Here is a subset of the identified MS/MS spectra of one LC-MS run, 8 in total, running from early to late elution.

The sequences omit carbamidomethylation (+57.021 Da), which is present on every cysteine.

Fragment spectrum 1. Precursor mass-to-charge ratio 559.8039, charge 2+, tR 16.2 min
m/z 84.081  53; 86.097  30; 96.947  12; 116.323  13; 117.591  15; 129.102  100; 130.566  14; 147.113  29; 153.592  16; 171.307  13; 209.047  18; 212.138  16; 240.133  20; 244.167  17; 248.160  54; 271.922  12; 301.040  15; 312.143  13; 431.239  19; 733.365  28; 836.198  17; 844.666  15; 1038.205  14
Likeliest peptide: GTVKDAVEATK
Confidence: 90%
Could also be: -
Peak assignments: immonium K-NH3 = 84.08, y(1)-H2O = 129.10, y(1) = 147.11, b(3)-H2O = 240.13, y(2) = 248.16, y(8)^2 = 431.24, y(7) = 733.37

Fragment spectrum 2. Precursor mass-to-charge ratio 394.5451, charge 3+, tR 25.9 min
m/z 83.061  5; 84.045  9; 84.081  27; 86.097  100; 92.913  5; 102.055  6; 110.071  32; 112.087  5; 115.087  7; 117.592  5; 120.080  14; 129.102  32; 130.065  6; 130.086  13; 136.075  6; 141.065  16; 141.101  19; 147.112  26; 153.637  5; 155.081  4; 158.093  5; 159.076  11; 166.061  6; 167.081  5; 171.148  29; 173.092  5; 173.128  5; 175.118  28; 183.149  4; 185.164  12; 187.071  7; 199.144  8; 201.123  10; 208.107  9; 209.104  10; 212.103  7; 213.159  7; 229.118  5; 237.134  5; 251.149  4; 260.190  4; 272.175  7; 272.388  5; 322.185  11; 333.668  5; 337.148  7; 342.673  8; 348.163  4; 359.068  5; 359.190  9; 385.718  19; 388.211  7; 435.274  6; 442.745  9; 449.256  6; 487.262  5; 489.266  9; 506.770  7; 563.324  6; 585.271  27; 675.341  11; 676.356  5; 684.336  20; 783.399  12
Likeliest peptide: ADLVVVGTHDR
Confidence: 99%
Could also be: -
Peak assignments: immonium L/I = 86.10, immonium H = 110.07, immonium R-NH3 = 112.09, y(1)-NH3 = 158.09, a(2) = 159.08, y(1) = 175.12, b(2) = 187.07, y(6)-H2O^2 = 333.67, y(6)^2 = 342.67, y(5) = 585.27, y(6) = 684.34, y(7) = 783.40

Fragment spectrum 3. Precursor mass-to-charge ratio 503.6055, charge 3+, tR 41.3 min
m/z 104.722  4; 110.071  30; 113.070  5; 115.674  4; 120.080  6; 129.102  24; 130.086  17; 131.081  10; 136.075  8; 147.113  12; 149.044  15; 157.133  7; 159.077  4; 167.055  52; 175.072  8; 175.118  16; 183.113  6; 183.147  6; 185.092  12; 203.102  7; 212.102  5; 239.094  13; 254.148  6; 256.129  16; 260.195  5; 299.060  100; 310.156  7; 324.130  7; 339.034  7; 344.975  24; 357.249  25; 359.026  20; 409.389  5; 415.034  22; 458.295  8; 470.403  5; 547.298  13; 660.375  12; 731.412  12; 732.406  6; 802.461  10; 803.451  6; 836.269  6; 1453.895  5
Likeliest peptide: GTADHVSGVNLTPLK
Confidence: 90%
Could also be: -
Peak assignments: immonium H = 110.07, y(1)-H2O = 129.10, y(1)-NH3 = 130.09, a(2) = 131.08, y(1) = 147.11, b(2) = 159.08, b(3)-H2O = 212.10, y(2) = 260.20, y(3) = 357.25, y(4) = 458.30

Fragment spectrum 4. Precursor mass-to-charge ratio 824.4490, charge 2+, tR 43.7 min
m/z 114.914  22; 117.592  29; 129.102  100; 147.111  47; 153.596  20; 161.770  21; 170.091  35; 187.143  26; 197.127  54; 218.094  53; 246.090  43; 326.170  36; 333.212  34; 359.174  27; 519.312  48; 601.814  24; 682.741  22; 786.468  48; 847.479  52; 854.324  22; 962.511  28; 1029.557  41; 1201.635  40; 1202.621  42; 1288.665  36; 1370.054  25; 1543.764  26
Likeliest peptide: LTEFKENPAVSVSVK
Confidence: 90%
Could also be: -
Peak assignments: y(1)-H2O = 129.10, y(1) = 147.11, a(2) = 187.14, b(2)-H2O = 197.13, b(3)-H2O = 326.17, y(3) = 333.21, y(5) = 519.31, y(8) = 786.47, y(10) = 1029.56

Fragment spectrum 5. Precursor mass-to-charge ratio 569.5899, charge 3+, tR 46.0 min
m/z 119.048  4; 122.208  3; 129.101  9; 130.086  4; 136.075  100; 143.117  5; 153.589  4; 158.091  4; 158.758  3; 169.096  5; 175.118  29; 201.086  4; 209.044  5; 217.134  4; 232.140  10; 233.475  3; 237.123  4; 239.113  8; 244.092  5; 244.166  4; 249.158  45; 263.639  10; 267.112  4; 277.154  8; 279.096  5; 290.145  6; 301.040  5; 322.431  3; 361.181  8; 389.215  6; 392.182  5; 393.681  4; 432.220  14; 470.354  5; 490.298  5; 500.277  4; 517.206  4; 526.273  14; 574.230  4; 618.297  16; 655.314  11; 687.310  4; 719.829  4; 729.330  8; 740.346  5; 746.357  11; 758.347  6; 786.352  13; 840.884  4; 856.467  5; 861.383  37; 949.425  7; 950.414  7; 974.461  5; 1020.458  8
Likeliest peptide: HTYDGLAYMEHVDR
Confidence: 99%
Could also be: -
Peak assignments: immonium Y = 136.08, y(1)-NH3 = 158.09, y(1) = 175.12, b(2) = 239.11, y(4)^2 = 263.64, int(YD) = 279.10, y(2) = 290.15, y(3) = 389.22, y(6)^2 = 393.68, b(4) = 517.21, y(4) = 526.27, b(5) = 574.23, y(5) = 655.31, b(6) = 687.31, b(7)-H2O = 740.35, b(7) = 758.35, y(6) = 786.35, y(7) = 949.43, y(8) = 1020.46

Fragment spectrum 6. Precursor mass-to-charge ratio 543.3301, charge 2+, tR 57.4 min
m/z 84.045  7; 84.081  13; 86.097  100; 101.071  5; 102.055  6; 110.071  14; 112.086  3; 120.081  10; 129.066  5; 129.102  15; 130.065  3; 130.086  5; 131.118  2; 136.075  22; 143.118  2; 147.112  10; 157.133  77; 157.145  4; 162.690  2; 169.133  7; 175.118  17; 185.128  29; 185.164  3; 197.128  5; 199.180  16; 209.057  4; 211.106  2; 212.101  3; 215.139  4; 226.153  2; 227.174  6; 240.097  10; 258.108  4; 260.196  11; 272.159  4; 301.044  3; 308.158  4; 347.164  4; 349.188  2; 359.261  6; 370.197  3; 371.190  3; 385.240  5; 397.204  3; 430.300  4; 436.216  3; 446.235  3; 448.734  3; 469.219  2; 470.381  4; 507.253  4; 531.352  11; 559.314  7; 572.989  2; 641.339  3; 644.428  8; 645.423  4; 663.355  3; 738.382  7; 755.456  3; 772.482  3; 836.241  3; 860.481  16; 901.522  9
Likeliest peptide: AIEQLTAVLK
Confidence: 99%
Could also be: -
Peak assignments: immonium E-H2O = 84.05, immonium K-NH3 = 84.08, immonium L/I = 86.10, immonium Q = 101.07, immonium E = 102.06, y(1)-H2O = 129.10, y(1)-NH3 = 130.09, y(1) = 147.11, a(2) = 157.13, b(2) = 185.13, int(LT-H2O) = 197.13, int(LT) = 215.14, int(EQ-H2O) = 240.10, int(EQ) = 258.11, y(2) = 260.20, int(TAV) = 272.16, y(3) = 359.26, int(IEQ) = 371.19, int(LTAV) = 385.24, y(4) = 430.30, y(5) = 531.35, y(6) = 644.43, y(7)-NH3 = 755.46, y(7) = 772.48, y(8) = 901.52
Likely interfering peptide: LLSTILVGDR, charge 2, m/z 543.83; its peaks: y(1) = 175.12, b(2) = 227.17, y(3) = 347.16, y(4) = 446.24, y(5) = 559.31, y(8) = 860.48

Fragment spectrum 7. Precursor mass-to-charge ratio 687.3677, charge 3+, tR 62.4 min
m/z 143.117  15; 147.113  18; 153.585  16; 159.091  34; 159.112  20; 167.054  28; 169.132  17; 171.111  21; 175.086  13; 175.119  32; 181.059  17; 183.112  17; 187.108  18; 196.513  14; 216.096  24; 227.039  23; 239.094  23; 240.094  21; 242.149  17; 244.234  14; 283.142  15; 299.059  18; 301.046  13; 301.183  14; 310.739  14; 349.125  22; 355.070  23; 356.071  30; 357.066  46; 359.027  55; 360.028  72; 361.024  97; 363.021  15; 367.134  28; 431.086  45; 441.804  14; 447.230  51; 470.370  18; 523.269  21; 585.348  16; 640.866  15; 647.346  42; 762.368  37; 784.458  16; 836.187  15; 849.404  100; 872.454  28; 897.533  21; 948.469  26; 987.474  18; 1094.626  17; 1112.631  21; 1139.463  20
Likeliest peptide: KALQLETLSQVSDTVASNR
Confidence: 90%
Could also be: -
Peak assignments: y(1) = 175.12, b(2)-NH3 = 183.11, y(4) = 447.23, b(12)-H2O^2 = 640.87, y(6) = 647.35, y(7) = 762.37, b(7) = 784.46, y(8) = 849.40, b(8) = 897.53, y(9) = 948.47, b(10)-H2O = 1094.63, b(10) = 1112.63

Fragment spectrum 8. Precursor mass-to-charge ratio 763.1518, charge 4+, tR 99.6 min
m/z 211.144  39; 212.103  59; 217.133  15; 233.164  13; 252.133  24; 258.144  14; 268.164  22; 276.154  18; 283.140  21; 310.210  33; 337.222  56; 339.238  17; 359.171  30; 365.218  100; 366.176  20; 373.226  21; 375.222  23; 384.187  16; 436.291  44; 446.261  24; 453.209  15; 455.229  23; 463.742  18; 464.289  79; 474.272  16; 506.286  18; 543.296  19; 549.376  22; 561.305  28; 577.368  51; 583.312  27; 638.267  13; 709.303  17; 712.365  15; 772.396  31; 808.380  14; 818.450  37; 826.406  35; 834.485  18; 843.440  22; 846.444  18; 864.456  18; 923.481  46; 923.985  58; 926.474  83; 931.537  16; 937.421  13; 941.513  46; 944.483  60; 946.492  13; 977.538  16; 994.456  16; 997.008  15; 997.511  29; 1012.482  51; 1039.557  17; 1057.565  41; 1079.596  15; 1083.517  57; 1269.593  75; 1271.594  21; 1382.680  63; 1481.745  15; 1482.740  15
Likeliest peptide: KMLTSPNATIFPGPLVLWAWNEHAVEK
Confidence: 99%
Could also be: -
Peak assignments: int(PL) = 211.14, int(PN) = 212.10, int(PGP) = 252.13, y(2)-H2O = 258.14, int(GPL) = 268.16, y(2) = 276.15, int(PNA) = 283.14, int(PLV) = 310.21, int(PGPL) = 365.22, b(3) = 373.23, y(3) = 375.22, int(PNAT) = 384.19, y(4) = 446.26, b(9)-H2O^2 = 463.74, b(4) = 474.27, b(5)-H2O = 543.30, b(5) = 561.31, int(PGPLVL) = 577.37, y(5) = 583.31, y(6) = 712.37, b(7) = 772.40, y(7) = 826.41, b(8) = 843.44, y(14)^2 = 846.44, y(16)^2 = 923.48, y(16)^2 iso1 = 923.99, b(9)-H2O = 926.47, b(9) = 944.48, y(17)^2 = 997.01, y(17)^2 iso1 = 997.51, y(8) = 1012.48, b(10)-H2O = 1039.56, b(10) = 1057.57, y(9) = 1083.52, y(10) = 1269.59, y(11) = 1382.68, y(12) = 1481.75, y(12) iso1 = 1482.74

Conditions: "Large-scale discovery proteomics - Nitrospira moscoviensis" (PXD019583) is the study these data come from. This one is from Nitrospira moscoviensis. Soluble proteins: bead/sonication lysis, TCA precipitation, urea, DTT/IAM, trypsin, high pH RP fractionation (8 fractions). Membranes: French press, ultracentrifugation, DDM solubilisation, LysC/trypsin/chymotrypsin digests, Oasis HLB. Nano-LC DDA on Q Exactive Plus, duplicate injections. Conditions of this sample: run type: fraction series; strain: M-1; genome: NZ_CP011801.1; material: cells; medium: NOB mineral salts medium with nitrite; setting: membrane bioreactor, steady state; extract: soluble protein fraction, high pH reversed-phase fractionated; fraction: high pH fraction 8. Protease for the digest: trypsin.